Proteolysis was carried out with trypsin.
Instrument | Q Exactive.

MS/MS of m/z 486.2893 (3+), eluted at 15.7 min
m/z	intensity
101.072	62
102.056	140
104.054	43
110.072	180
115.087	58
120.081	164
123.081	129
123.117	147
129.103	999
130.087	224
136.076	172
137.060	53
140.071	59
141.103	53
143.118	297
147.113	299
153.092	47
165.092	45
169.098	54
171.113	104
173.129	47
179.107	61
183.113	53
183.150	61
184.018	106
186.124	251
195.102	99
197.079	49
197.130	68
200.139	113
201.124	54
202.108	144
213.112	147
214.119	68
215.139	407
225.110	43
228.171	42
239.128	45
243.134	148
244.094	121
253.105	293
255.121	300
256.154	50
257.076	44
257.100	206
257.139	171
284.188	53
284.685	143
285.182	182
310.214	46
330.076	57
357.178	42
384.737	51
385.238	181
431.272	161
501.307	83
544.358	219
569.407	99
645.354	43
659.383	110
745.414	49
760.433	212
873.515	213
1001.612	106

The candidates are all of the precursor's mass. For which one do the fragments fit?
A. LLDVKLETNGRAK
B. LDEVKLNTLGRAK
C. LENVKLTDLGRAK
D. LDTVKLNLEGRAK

C fits best.

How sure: very high
Peak identities:
m/z 102.056: imm E
m/z 129.103: y1-H2O
m/z 130.087: y1-NH3
m/z 147.113: y1
m/z 200.139: y2-H2O
m/z 201.124: y2-NH3
m/z 215.139: a2
m/z 243.134: b2
m/z 357.178: b3
m/z 431.272: y4
m/z 501.307: y9 2+
m/z 544.358: y5
m/z 659.383: y6
m/z 760.433: y7
m/z 873.515: y8
m/z 1001.612: y9